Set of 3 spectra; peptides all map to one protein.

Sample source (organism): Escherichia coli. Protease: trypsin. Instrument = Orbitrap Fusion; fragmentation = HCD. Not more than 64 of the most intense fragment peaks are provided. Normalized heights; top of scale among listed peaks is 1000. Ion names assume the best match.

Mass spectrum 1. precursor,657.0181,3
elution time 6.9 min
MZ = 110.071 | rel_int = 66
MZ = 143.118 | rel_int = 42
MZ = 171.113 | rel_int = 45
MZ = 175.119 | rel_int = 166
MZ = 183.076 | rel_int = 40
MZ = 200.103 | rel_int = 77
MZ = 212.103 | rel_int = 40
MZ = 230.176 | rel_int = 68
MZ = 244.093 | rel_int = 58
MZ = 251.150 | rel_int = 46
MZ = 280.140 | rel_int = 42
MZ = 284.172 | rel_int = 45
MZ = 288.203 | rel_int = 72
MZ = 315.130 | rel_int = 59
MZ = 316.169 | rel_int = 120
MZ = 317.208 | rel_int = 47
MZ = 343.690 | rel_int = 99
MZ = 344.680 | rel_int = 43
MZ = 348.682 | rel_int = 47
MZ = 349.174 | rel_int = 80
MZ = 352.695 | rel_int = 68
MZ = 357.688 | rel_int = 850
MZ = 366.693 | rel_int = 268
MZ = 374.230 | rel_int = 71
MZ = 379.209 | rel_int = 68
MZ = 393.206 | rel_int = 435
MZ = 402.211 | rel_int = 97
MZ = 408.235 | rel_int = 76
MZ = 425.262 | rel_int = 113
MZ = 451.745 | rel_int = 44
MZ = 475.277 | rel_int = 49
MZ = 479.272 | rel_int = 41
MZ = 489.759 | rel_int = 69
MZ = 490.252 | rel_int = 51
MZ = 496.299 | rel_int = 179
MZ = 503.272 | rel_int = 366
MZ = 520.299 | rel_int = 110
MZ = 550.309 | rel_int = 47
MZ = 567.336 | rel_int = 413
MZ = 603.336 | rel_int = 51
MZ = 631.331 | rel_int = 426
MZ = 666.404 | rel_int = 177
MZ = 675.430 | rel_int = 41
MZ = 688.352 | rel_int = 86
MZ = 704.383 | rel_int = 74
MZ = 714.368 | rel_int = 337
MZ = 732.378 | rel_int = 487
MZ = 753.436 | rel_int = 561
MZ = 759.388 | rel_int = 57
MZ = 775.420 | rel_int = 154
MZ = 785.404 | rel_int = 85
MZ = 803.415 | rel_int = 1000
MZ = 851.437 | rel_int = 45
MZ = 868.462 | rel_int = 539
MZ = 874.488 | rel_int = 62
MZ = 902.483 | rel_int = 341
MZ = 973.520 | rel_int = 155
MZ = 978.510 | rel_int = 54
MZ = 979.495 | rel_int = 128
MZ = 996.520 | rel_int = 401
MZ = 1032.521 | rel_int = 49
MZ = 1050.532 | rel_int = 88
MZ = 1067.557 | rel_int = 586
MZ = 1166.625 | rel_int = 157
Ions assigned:
803.415: b6+
1067.557: y10+
753.436: y7+
868.462: y8+
732.378: b5+
631.331: b4+
567.336: y5+
996.520: y9+
902.483: b7+
714.368: b5-H2O+
496.299: y4+
666.404: y6+
175.119: y1+
1166.625: y11+
973.520: b8+
979.495: y9-NH3+
425.262: y3+
1050.532: y10-NH3+
785.404: b6-H2O+
200.103: int(AQ)
408.235: y3-NH3+
288.203: y2+
489.759: y9-H2O++
379.209: int(VAAH)
110.071: immonium H
874.488: a7+
315.130: int(GEQ)
244.093: int(QD)
978.510: y9-H2O+
490.252: y9-NH3++
550.309: y5-NH3+
251.150: int(HL)
171.113: int(AV)
851.437: y8-NH3+
284.172: y5++
280.140: int(AAH)
143.118: int(AV-CO)
479.272: y4-NH3+
Candidate sequences:
1. (tmt)-SGEQTAVAQDSVAAHLR [99%]

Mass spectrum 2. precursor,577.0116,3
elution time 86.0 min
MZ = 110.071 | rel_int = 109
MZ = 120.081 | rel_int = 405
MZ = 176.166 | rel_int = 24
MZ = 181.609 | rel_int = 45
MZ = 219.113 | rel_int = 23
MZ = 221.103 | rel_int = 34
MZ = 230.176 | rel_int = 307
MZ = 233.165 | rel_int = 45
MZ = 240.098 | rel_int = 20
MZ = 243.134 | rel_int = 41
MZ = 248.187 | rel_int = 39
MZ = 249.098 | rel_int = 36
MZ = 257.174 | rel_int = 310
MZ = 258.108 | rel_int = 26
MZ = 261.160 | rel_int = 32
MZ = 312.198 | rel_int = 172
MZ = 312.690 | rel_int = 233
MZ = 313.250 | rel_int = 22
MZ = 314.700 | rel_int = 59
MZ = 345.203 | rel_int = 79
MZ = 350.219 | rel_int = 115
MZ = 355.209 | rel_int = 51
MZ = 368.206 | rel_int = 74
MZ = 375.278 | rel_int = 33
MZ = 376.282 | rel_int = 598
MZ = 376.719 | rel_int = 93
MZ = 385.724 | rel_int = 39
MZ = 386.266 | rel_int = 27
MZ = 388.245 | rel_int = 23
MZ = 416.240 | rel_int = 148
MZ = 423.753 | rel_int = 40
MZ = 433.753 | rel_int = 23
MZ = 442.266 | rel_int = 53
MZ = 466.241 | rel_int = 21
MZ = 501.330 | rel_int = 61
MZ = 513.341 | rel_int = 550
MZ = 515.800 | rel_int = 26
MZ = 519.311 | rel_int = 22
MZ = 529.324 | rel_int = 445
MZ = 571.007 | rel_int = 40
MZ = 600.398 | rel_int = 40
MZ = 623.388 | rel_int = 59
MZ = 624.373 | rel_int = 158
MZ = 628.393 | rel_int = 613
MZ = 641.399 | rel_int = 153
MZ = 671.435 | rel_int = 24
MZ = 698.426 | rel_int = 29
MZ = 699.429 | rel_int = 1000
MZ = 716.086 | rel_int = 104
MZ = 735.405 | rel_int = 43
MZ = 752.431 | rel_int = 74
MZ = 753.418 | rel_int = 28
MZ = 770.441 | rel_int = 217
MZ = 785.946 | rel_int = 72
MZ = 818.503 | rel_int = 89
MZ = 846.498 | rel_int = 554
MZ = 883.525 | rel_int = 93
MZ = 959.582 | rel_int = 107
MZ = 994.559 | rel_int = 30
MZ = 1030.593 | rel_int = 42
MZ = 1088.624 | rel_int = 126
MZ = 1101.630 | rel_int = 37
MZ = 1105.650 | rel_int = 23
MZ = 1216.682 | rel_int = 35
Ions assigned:
699.429: b5+
628.393: b4+
376.282: y1+
846.498: b6+
513.341: y2+
529.324: b3+
120.081: immonium F
257.174: y2++
312.690: y3-NH3++
770.441: y4+
624.373: y3-NH3+
641.399: y3+
416.240: b2+
1088.624: b8+
110.071: immonium H
959.582: b7+
376.719: y4-H2O++
883.525: y5+
818.503: a6+
345.203: b1+
752.431: y4-H2O+
501.330: a3+
623.388: y3-H2O+
442.266: y5++
233.165: int(FL-CO)
1030.593: y6+
243.134: int(LE)
600.398: a4+
571.007: precursor-H2O+++
385.724: y4++
1101.630: y7+
1216.682: b9+
261.160: int(FL)
753.418: y4-NH3+
258.108: int(EQ)
515.800: y6++
671.435: a5+
388.245: a2+
433.753: y5-NH3++
219.113: int(AF)
240.098: int(EQ-H2O)
Candidate sequences:
1. (tmt)-DALVAFLEQHK(tmt) [99%]

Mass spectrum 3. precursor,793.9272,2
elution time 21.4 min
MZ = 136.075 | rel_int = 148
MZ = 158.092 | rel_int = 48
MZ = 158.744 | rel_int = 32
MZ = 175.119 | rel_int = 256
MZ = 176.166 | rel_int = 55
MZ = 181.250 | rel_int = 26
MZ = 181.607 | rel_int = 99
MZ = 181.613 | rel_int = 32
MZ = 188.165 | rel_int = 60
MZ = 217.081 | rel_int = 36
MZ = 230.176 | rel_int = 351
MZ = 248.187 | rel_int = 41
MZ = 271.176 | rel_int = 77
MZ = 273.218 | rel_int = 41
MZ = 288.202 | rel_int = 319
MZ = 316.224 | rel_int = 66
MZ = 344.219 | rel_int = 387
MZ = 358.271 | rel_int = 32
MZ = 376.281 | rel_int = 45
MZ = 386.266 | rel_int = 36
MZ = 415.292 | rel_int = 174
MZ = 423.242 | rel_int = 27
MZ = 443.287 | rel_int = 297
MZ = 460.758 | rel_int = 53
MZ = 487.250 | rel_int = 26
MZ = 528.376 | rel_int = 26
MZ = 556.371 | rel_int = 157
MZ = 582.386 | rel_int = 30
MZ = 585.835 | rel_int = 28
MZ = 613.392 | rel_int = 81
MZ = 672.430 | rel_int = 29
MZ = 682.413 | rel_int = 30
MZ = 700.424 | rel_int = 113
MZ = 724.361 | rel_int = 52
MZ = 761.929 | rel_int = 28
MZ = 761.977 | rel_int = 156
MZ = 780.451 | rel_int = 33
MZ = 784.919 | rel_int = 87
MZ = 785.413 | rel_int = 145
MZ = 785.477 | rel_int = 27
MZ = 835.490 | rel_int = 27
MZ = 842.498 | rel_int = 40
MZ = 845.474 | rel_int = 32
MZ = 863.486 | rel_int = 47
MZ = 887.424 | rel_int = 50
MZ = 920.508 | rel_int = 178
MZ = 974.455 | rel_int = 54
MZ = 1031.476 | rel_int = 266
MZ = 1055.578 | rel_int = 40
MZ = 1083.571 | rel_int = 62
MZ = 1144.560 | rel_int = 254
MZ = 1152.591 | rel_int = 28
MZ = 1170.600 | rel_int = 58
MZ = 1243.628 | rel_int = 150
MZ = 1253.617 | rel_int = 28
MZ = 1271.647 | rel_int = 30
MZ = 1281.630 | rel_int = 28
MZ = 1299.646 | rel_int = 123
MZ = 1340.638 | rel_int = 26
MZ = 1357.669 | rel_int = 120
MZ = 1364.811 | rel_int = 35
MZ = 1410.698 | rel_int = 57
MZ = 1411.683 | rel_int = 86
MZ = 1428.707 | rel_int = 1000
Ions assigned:
344.219: b1+
288.202: y2+
443.287: b2+
1031.476: y9+
175.119: y1+
1144.560: y10+
920.508: b7+
415.292: a2+
556.371: b3+
1243.628: y11+
136.075: immonium Y
785.413: precursor-NH3++
1299.646: b10+
700.424: b5+
784.919: precursor-H2O++
613.392: b4+
271.176: y2-NH3+
316.224: a1+
1083.571: b8+
1170.600: b9+
974.455: y8+
724.361: y6+
887.424: y7+
158.092: y1-NH3+
863.486: b6+
1055.578: a8+
217.081: int(SE)
845.474: b6-H2O+
1271.647: a10+
682.413: b5-H2O+
672.430: a5+
1152.591: b9-H2O+
1281.630: b10-H2O+
835.490: a6+
487.250: y4-NH3+
528.376: a3+
Candidate sequences:
1. (tmt)-NVLGSYGYSEIR [99%]

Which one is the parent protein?
Histidine--tRNA ligase (hisS, P60908).

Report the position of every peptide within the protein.
NVLGSYGYSEIR (31-42), DALVAFLEQHK (179-189), SGEQTAVAQDSVAAHLR (404-420).

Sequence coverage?
In residues: 40 of 424, or 9%.